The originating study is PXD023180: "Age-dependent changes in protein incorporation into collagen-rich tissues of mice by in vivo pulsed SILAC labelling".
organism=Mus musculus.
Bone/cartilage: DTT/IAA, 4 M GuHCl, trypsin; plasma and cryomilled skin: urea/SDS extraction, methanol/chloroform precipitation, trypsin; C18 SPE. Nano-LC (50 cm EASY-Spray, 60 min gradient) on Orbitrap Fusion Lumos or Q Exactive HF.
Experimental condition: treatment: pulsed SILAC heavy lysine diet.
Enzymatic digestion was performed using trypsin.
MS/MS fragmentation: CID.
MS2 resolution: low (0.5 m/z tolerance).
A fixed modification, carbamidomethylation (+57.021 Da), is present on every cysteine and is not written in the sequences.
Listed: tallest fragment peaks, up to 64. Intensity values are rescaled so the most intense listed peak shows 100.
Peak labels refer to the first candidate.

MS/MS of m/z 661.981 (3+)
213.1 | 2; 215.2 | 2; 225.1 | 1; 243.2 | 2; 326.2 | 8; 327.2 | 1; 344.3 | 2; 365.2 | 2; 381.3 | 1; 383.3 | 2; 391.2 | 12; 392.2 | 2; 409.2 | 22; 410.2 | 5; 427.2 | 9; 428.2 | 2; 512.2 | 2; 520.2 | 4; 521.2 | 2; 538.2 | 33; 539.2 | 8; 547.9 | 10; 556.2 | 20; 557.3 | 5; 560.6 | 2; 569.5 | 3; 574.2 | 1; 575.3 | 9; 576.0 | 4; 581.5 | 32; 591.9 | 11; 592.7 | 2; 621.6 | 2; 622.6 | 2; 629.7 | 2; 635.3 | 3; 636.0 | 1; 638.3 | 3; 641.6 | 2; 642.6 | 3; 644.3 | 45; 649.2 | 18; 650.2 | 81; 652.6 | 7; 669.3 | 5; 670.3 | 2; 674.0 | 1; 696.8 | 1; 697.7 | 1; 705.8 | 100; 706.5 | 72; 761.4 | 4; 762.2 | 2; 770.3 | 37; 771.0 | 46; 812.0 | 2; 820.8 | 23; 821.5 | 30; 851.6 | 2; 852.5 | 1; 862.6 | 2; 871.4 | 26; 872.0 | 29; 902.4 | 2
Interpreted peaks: 215.2 (a2); 326.2 (b3-H2O); 427.2 (b4-H2O); 428.2 (b4-H2O iso1); 556.2 (b5-H2O); 557.3 (b5-H2O iso1); 581.5 (y15³⁺); 591.9 (y10²⁺); 649.2 (y11²⁺); 669.3 (b6-H2O); 670.3 (b6-H2O iso1); 705.8 (y12²⁺); 770.3 (y13²⁺); 812.0 (y14-H2O²⁺); 820.8 (y14²⁺); 871.4 (y15²⁺ or b8-H2O)
Assignment: ELTTEIDSNIEQM[Oxidation]SSHK[Label:13C(6)]
Confidence: 0.85
PTMs: oxidation on M13 and a heavy SILAC label on K17
Calculated monoisotopic mass: 1982.9198 Da
Explained intensity: 39%
Bond coverage: 6 of 16
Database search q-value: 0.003
Protein's organism: Mus musculus
Precursor neutral mass: 1982.921 Da
Order not fixed by the main ion series: E1-L2, S8-K17